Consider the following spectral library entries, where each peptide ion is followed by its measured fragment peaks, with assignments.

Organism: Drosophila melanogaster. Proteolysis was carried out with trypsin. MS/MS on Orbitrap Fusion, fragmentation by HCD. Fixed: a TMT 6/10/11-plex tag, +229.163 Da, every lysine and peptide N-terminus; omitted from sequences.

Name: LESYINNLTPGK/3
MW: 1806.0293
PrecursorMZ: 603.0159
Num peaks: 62
136.075 66 Imm-Y
184.071 18
195.040 10
200.139 14 internal-IN-CO
212.066 36
215.138 18 internal-LT
228.134 38 internal-IN
229.092 54 internal-NN
230.170 131 cleaved tag
265.678 202 y3++
280.128 11
294.144 14
295.128 16
297.155 11
312.154 20
315.258 18 a1
316.201 15 y4++
325.150 30
342.176 20 internal-INN
343.253 40 b1
376.274 167 y1
409.170 11
426.197 18
433.296 297 y2
444.301 13 a2
472.295 93 b2
474.770 26
512.338 14 y3-H2O
523.770 40
529.346 27
530.348 999 y3
531.333 12 a3
532.283 43
541.317 39 b3-H2O
559.327 203 b3
570.379 12
587.370 43
588.825 27
597.406 21
607.799 12
613.385 12 y4-H2O
622.322 22
630.835 20
631.396 234 y4
676.385 18
694.395 122 a4
704.380 79 b4-H2O
721.384 13
722.390 542 b4
744.479 17 y5
807.479 43 a5
835.474 294 b5
852.500 16
921.522 22 a6
948.532 11
949.517 262 b6
966.542 12
1018.538 12
1035.565 35 a7
1046.532 45 b7-NH3
1063.559 203 b7
1176.642 20 b8
Confidence: 99%

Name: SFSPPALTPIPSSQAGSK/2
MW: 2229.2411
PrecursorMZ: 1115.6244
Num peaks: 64
169.097 40 internal-PA
185.091 29 internal-SP
188.159 33
195.112 29 internal-PP
230.169 495 cleaved tag
266.149 96 internal-PPA
282.180 41 internal-PAL
289.206 77 a1
317.201 290 b1
351.238 78
353.180 31 internal-SPPA
365.217 31
376.274 163 y1
379.233 125 internal-PPAL
400.181 33 internal-PSSQ
436.254 36
436.274 172 a2
446.258 42 b2-H2O
452.285 36
462.269 84
463.306 113 y2
464.269 379 b2
471.217 32 internal-PSSQA
480.280 132 internal-PPALT
507.310 30
520.327 264 y3
521.291 48
523.306 260 a3
533.290 148 b3-H2O
551.301 728 b3
586.353 77
591.364 201 y4
618.344 36
630.344 47 b4-H2O
648.354 42 b4
662.422 73
690.416 88
702.395 36 y5-NH3
719.423 74 y5
788.448 126 y6-H2O
806.454 116 y6
816.443 248 b6
833.414 29
835.422 46
840.478 54 y15++
840.979 107 y15++ 13C
893.486 43 y7
901.532 75 a7
929.527 193 b7
972.529 65 y8-H2O
986.541 42
990.539 999 y8
1012.562 49 b8-H2O
1030.574 198 b8
1103.622 49 y9
1200.674 378 y10
1240.709 49 b10
1241.716 50 b10 13C
1301.721 110 y11
1415.809 36
1582.896 43 y14
1583.897 49 y14 13C
1679.948 57 y15
1680.952 68 y15 13C
Confidence: 99%

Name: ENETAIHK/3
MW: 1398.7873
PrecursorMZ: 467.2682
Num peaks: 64
156.077 70
157.134 19
166.061 30
188.160 14
223.156 15 internal-IH-CO
230.170 459 cleaved tag
234.124 18
234.168 45
244.093 16 internal-NE
247.134 28
248.166 62
248.181 31
251.150 31 internal-IH
256.670 15
257.171 861 y2++
301.653 25
311.656 49
313.244 24
313.713 48 y3++
316.648 29
320.661 17
325.653 56
329.174 45
330.271 14
331.218 37 a1
331.254 24
334.166 24
334.658 92
338.181 15
343.172 138
352.177 23
355.209 22
356.205 27
358.218 23
359.214 153 b1
359.249 24 y1-NH3
364.693 13
375.273 19
376.276 999 y1
386.260 36
441.240 14
445.262 32 a2
455.246 13 b2-H2O
473.257 284 b2
495.325 37 y2-H2O
512.333 15
513.336 770 y2
574.305 136 a3
602.300 420 b3
626.421 100 y3
659.323 99
659.357 14
675.353 100 a4
685.338 181 b4-H2O
697.458 49 y4
702.367 31
703.348 457 b4
728.380 16
730.360 47
746.391 155 a5
756.375 75 b5-H2O
774.385 432 b5
859.475 28 a6
887.470 64 b6
Confidence: 99%

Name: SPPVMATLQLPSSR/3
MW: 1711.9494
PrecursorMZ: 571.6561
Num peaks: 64
144.065 42
172.060 96
175.119 112 y1
183.149 40
187.144 30
193.633 82
211.144 33
215.102 102
230.170 53 cleaved tag
232.140 48
242.149 32
256.157 38
268.165 26
271.128 318
284.123 155
286.121 55
298.139 48
302.134 47
316.150 30
317.201 103 b1
369.212 43
371.211 31
382.244 31
384.244 37
386.155 149
397.207 32
406.730 31
414.254 27 b2
415.218 27
424.266 41
425.249 117
429.208 75 y4-NH3
442.276 999
446.235 265 y4
455.176 292
471.312 29
473.187 110
478.285 31
541.345 534
559.319 132 y5
568.260 93
582.380 74 a4
591.369 32
604.286 82
610.375 446 b4
654.429 233
669.366 31 y6-H2O
670.348 41 y6-NH3
687.377 189 y6
696.423 94
741.416 134 b5
741.460 508
800.461 62 y7
806.363 54
809.507 66
812.453 52 b6
838.477 91
856.487 809
895.490 66 b7-H2O
901.509 59 y8
913.500 33 b7
955.556 45
972.546 33 y9
973.548 34 y9 13C
Confidence: 99%